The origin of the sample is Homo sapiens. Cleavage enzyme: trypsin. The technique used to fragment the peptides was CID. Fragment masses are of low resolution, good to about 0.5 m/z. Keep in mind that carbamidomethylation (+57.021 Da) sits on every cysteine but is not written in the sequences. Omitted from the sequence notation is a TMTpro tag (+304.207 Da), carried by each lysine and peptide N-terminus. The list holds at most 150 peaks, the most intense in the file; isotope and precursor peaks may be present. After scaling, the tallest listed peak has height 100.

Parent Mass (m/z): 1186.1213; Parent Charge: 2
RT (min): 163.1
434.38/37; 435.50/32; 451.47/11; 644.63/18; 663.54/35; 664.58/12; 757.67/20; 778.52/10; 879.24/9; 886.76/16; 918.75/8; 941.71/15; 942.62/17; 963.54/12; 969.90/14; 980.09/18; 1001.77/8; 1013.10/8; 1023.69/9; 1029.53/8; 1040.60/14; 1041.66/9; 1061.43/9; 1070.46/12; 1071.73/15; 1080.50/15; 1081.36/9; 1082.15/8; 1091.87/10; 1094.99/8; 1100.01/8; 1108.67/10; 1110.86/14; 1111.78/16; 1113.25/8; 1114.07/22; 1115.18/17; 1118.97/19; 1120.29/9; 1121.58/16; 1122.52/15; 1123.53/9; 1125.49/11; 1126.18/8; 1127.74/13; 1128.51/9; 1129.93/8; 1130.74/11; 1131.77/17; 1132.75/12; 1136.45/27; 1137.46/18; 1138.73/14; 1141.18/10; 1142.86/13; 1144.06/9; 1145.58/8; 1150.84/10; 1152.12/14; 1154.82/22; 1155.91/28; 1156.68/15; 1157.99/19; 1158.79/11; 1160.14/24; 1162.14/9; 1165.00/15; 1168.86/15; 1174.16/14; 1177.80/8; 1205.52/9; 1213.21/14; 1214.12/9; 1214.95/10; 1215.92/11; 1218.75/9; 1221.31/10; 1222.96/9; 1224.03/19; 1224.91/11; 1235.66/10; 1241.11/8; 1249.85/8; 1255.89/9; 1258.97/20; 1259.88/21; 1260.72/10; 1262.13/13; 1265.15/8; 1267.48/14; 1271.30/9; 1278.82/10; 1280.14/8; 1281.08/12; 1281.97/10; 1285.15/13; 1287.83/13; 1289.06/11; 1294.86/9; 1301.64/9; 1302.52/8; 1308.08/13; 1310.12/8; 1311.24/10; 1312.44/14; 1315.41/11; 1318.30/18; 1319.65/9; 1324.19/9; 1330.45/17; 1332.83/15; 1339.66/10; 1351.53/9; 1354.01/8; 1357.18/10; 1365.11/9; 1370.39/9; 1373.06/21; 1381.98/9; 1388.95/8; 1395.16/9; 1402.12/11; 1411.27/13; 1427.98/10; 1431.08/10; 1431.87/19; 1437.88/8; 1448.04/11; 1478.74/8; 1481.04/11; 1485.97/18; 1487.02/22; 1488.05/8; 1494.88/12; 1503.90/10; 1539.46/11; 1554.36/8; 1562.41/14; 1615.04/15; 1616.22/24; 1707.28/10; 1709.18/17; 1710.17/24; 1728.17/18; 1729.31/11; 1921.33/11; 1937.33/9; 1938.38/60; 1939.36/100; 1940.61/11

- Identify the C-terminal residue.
  R (arginine).

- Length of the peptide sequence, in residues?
  Its length is 17 residues.

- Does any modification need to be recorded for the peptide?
  Nope.

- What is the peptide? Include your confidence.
  EPLLENLTSEYDLDLFR
Reliability: 0.99
Other candidates: none close

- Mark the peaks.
  y5: 663.54
y6: 778.52
y7: 941.71
y9: 1157.99
y10: 1258.97
y12: 1485.97
y13: 1615.04
y14: 1728.17
y16: 1938.38
b1: 434.38
b3: 644.63
b4: 757.67
b5: 886.76
b7: 1114.07
b8: 1214.95
b10: 1431.08
b12: 1709.18
b14: 1937.33
y11-H2O: 1354.01
y5 iso1: 664.58
b7 iso1: 1115.18
y9 iso1: 1158.79
y14 iso1: 1729.31

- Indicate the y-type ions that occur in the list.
  y5, y6, y7, y9, y10, y12, y13, y14 and y16.